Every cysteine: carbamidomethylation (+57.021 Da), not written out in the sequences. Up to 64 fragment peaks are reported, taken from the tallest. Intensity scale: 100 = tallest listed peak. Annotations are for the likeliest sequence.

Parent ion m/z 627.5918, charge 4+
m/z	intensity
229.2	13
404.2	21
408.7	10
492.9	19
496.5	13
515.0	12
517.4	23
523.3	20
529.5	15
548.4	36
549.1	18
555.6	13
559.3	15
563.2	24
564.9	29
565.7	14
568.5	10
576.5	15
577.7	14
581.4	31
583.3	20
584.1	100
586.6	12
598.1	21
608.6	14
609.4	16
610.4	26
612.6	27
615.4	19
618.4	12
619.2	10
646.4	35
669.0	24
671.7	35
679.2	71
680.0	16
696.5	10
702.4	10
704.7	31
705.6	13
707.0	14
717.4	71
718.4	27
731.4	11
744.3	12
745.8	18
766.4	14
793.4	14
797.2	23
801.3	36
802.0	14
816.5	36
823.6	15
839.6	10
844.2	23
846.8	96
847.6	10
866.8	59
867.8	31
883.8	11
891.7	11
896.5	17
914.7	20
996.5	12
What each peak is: 404.2 is y3 +NDR | 517.4 is y4 +I | 646.4 is y5 +E | 717.4 is y6 +A | 816.5 is y7 +V | 586.6 is y11(2+) | 671.7 is y13(2+) +GI | 707.0 is y14(2+) +A | 839.6 is b8 | 548.4 is b10(2+) +KQ | 584.1 is b11(2+) +A | 612.6 is b12(2+) +G | 669.0 is b13(2+) +I | 704.7 is b14(2+) +A | 797.2 is b16(2+) +AN | 846.8 is b17(2+) +V | 718.4 is y6 iso1
Suggested sequence: AIVVQEAQKQAGIAANVVAEINDR
Assignment confidence: near certain
Molecular formula: C107H183N33O36; Monoisotopic mass: 2506.3503 Da; Mass error: -4.9 ppm; Intensity explained: 42%; Bond coverage: 12 of 23; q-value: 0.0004; Protein match: Pyruvate dehydrogenase E1 component subunit beta (pdhB, P21882); Protein positions: 257-280; Taxon: Bacillus subtilis; Precursor neutral mass: 2506.338 Da; Order not shown by the fragments: A1-Q8, K9-Q10, A15-N16, N22-R24

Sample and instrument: The sample was taken from Bacillus subtilis subsp. subtilis str. 168. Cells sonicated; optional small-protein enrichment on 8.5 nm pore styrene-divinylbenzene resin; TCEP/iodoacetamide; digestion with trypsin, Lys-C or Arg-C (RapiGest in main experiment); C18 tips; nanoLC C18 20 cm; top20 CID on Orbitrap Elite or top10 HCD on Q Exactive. Experimental condition: strain: 168 trp+; material: cells (intracellular proteins); extract: Arg-C digest; method: LTQ Orbitrap Elite, CID. Proteins were proteolysed with trypsin. Tandem mass spectra were obtained by CID. Fragment tolerance: 0.5 m/z.